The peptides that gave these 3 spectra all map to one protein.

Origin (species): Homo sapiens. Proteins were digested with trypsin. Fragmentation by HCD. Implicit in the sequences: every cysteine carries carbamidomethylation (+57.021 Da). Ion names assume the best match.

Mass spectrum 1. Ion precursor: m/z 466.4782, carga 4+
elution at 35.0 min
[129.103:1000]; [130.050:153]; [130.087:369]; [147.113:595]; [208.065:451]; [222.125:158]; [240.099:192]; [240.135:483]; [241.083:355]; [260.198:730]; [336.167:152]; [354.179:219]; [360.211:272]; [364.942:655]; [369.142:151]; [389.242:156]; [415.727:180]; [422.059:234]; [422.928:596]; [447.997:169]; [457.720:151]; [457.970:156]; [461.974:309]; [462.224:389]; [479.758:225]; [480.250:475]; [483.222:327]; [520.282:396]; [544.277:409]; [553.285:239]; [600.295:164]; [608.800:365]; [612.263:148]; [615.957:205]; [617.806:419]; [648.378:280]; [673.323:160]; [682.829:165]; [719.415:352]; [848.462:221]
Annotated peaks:
y1 +K: 147.113
y2 +L: 260.198
y3 +E: 389.242
y4 +M: 520.282
y5 +K: 648.378
y6 +A: 719.415
y6^2+: 360.211
y7 +E: 848.462
y9^2+ +EQ: 553.285
y10^2+ +E: 617.806
y1-H2O: 129.103
y1-NH3: 130.087
y7-H2O^2+: 415.727
y8-H2O^2+: 479.758
y8-NH3^2+: 480.250
y9-H2O^2+: 544.277
y10-H2O^2+: 608.800
y11-H2O^2+: 673.323
b2-NH3: 240.135
b3-NH3: 354.179
b4-NH3: 483.222
b5-NH3: 612.263
p-H2O^4+: 461.974
p-NH3^4+: 462.224
Call: QKNEEEEQEAKMELK (0.99)

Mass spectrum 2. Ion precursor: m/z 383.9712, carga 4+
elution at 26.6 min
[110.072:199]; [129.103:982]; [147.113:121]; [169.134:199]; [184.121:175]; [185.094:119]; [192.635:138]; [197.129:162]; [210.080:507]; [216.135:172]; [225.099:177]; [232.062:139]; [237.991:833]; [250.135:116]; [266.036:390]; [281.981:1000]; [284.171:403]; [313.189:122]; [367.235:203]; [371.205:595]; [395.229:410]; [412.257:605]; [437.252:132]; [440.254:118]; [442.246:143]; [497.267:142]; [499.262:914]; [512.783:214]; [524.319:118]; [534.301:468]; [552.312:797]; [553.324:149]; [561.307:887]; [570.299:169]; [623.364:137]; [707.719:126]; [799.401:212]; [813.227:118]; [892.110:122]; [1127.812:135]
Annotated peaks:
y1 +K: 147.113
y2 +H: 284.171
y3 +S: 371.205
y4 +A: 442.246
y5 +G: 499.262
y5^2+: 250.135
y6 +A: 570.299
y9 +GAT: 799.401
y11^2+ +PK: 512.783
y12^2+ +P: 561.307
b2 +KS: 216.135
b3 +P: 313.189
b4 +V: 412.257
y1-H2O: 129.103
b4-NH3: 395.229
internal PV-CO: 169.134
internal SP: 185.094
internal PV: 197.129
internal SH: 225.099
internal PPKGAT: 552.312
immonium H: 110.072
Call: KSPVPPKGATAGASHK (0.99)

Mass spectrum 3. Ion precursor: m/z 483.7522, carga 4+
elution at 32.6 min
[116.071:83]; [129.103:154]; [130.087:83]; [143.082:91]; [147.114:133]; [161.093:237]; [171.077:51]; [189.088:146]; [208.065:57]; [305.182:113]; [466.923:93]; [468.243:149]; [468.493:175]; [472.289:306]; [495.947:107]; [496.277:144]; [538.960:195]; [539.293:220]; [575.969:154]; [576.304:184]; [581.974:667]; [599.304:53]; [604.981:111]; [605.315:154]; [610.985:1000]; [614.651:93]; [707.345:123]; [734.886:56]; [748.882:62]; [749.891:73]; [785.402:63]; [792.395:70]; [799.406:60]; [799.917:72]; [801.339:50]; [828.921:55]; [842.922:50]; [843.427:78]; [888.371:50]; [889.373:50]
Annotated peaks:
y1 +K: 147.114
y3 +GT: 305.182
y8^2+: 472.289
y12^3+: 495.947
y13^3+ +E: 538.960
y14^3+ +E: 581.974
y15^3+ +S: 610.985
b2 +TS: 189.088
b14^2+: 842.922
y1-H2O: 129.103
y1-NH3: 130.087
y2-NH3^2+: 116.071
b2-H2O: 171.077
a2: 161.093
y12^3+ isotope: 496.277
y13^3+ isotope: 539.293
b14^2+ isotope: 843.427
Call: TSEEERQEIRQQIGTK (0.99)

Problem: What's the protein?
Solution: Phosphatase and actin regulator 2 (PHACTR2, O75167).

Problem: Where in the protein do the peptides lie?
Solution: KSPVPPKGATAGASHK (171-186), TSEEERQEIRQQIGTK (501-516), QKNEEEEQEAKMELK (538-552).

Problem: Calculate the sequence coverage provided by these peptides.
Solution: 7%, that is 47 of 634 residues.